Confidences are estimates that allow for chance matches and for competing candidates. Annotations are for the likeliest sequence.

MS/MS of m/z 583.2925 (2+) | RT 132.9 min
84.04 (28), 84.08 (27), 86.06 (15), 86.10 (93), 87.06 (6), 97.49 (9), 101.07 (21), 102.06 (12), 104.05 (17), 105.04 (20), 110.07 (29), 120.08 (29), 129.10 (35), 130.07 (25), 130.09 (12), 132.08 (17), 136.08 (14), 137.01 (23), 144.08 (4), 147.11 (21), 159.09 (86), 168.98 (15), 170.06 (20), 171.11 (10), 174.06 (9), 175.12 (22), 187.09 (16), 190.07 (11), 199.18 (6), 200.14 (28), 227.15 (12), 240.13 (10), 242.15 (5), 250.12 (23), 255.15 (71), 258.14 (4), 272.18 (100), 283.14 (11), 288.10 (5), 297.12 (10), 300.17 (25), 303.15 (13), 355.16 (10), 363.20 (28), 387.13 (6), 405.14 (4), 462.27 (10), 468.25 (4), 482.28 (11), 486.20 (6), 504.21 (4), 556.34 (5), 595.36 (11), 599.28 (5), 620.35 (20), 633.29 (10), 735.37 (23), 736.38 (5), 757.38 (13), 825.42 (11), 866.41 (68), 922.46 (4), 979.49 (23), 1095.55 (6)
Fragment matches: 147.11 (y1 +K) | 250.12 (y2 +C) | 363.20 (y3 +L) | 462.27 (y4 +V) | 735.37 (y7 +DGT) | 866.41 (y8 +M) | 979.49 (y9 +L) | 300.17 (b2 +WL) | 129.10 (y1-H2O) | 130.09 (y1-NH3) | 272.18 (a2) | 240.13 (internal GTV-H2O) | 258.14 (internal GTV) | 405.14 (internal MDGT) | 84.08 (immonium K-NH3) | 86.10 (immonium L/I) | 104.05 (immonium M) | 159.09 (immonium W)
Matches:
  WLMDGTVLCK - secure
Modified residues: none
Chemical formula: C52H84N12O14S2
Precursor mass error: +2.8 ppm
Cleavages seen: 7 of 9
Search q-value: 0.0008
Observed mass: 1164.570 Da

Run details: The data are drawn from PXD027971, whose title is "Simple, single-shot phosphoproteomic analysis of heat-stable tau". Species listed for the study: Macaca mulatta and Rattus norvegicus. Recorded for this sample: material: dorsolateral prefrontal cortex; time: 25.3 years of age; age group: aged; extract: heat-stable fraction, total lysate (unenriched). Protein digestion was performed with trypsin. Instrument: Q Exactive.